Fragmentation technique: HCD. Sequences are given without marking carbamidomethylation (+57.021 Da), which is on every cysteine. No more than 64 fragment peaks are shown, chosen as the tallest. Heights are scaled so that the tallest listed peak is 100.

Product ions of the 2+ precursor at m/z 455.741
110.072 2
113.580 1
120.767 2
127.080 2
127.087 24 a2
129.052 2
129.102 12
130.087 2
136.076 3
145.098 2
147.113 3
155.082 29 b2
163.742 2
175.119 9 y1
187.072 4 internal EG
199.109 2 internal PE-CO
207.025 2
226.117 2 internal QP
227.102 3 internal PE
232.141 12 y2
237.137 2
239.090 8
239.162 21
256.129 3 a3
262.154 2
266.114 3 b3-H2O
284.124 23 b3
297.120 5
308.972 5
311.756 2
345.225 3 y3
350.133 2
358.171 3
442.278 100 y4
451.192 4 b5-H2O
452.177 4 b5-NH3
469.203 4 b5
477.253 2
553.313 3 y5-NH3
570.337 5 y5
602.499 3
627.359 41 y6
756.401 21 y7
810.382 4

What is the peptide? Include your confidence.
1. GPEGQPLGR, firm

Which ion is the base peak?
The signal at m/z 442.278 corresponds to y4, namely the last 4 residues (PLGR), charge 1+.

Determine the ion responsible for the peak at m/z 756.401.
That's y7 at m/z 756.401, in other words the last 7 residues (EGQPLGR), charge 1+.

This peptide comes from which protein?
Major vault protein (MVP, Q14764), residues 852 to 860.